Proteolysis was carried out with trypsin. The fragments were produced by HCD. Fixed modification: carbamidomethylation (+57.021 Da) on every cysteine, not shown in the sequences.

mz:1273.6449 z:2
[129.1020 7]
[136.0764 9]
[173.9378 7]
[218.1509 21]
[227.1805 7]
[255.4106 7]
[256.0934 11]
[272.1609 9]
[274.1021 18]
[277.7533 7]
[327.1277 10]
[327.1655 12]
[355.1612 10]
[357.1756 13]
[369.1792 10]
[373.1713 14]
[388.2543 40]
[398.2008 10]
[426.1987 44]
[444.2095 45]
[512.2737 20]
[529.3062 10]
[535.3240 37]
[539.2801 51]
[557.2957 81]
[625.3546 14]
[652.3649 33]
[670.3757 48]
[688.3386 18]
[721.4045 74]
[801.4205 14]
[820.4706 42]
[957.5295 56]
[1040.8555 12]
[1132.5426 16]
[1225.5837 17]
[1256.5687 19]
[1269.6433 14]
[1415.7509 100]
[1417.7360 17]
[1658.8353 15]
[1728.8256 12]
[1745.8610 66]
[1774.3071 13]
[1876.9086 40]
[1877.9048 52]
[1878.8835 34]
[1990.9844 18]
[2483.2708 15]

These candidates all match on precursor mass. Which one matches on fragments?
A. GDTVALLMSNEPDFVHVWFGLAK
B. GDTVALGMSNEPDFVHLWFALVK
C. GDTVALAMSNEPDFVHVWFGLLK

A, namely GDTVALLMSNEPDFVHVWFGLAK.

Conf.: secure
Ion assignments: 218.1509 y_2, 388.2543 y_4, 535.3240 y_5, 721.4045 y_6, 820.4706 y_7, 957.5295 y_8, 1415.7509 y_12, 1658.8353 y_14, 1745.8610 y_15, 1876.9086 y_16, 274.1021 b_3, 373.1713 b_4, 444.2095 b_5, 557.2957 b_6, 670.3757 b_7, 801.4205 b_8, 129.1020 y_1-H2O, 1728.8256 y_15-NH3, 256.0934 b_3-H2O, 355.1612 b_4-H2O, 426.1987 b_5-H2O, 539.2801 b_6-H2O, 652.3649 b_7-H2O, 272.1609 internal-TVA, 1877.9048 y_16 iso1